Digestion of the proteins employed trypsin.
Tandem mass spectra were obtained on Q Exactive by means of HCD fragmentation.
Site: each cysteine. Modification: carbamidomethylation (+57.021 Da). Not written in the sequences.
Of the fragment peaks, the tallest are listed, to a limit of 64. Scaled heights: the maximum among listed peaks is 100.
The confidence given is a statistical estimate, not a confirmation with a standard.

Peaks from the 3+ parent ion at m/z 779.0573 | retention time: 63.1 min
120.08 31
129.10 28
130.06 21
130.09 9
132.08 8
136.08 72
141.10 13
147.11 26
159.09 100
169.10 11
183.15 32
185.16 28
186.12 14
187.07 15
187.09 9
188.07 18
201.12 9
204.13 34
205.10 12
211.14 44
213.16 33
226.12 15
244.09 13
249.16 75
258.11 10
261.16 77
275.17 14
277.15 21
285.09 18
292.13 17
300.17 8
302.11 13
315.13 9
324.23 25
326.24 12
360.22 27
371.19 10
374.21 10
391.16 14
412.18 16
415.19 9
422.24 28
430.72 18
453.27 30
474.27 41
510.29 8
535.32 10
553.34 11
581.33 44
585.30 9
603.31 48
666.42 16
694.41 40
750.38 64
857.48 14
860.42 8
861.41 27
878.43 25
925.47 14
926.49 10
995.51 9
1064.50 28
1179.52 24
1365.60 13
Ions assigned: 120.08 (Imm-F); 129.10 (y1-H2O); 130.09 (y1-NH3); 136.08 (Imm-Y); 147.11 (y1); 159.09 (Imm-W); 183.15 (internal PL-CO); 186.12 (y2-H2O); 187.07 (internal EG); 204.13 (y2); 211.14 (internal PL); 244.09 (internal EN); 249.16 (a2); 258.11 (internal EQ); 261.16 (y3); 277.15 (b2); 302.11 (internal WD); 315.13 (internal GEQ); 324.23 (internal PLL); 360.22 (y4); 371.19 (internal LEGA); 374.21 (b3); 391.16 (internal FEN); 415.19 (internal LWD); 430.72 (y8-H2O 2+); 453.27 (internal PLLE); 474.27 (y5); 510.29 (internal PLLEG); 581.33 (internal PLLEGA); 585.30 (y6-H2O); 603.31 (y6); 750.38 (y7); 857.48 (b8); 860.42 (y8-H2O); 861.41 (y8-NH3); 878.43 (y8); 1064.50 (y10); 1179.52 (y11); 1365.60 (y12)
Best hit: LYPLLEGALWDGEQFENVGGK
Chance of being right: 99%
Competing matches: none
Calculated monoisotopic mass: 2334.1532 Da; Precursor error: -1.3 ppm; Intensity explained: 74%; Bonds covered: 14 of 20; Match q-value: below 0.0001; Stretches of unproven order: L1-Y2, L4-A8, G12-E13